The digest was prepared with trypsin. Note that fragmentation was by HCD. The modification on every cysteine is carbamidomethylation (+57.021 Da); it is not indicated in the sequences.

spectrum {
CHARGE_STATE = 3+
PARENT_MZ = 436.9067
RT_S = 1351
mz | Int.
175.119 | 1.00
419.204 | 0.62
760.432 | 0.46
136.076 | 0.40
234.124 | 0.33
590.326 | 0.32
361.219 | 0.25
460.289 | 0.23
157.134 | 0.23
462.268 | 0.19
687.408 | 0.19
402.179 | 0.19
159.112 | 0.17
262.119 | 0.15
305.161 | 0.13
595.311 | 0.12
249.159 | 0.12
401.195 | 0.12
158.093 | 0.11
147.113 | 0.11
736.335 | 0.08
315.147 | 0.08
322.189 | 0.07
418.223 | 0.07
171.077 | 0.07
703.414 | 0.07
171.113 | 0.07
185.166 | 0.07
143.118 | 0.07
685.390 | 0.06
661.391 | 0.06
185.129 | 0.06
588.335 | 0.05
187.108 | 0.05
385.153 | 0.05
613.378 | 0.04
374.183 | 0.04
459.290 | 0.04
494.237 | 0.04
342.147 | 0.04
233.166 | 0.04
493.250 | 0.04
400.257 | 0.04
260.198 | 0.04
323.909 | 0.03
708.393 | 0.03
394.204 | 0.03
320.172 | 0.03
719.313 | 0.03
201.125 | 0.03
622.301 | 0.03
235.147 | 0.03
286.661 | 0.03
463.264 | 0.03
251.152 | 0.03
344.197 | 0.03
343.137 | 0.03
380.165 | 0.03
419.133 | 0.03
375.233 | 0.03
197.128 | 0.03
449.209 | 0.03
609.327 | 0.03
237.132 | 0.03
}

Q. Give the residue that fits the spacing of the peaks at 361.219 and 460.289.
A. The gap equals 99.070 and corresponds to valine (V), which has a residue mass of 99.068.

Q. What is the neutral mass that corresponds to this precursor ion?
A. With 1.00728 as the proton mass, (m/z − 1.00728) × 3 = 1307.698 Da.

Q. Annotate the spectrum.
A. y1 175.12 | y3 361.22 | y4 460.29 | y6 687.41 | b3 380.17 | b4 493.25 | b5 622.30 | b6 736.34 | y1-NH3 158.09 | y3-NH3 344.20 | b6-NH3 719.31 | int HLEN 494.24

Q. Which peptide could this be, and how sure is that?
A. NQHLENIVSVR
Estimated confidence: 0.99

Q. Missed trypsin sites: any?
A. No missed cleavages.

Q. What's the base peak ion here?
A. That peak, m/z 175.119, is y1: the last residue (R), charge 1+.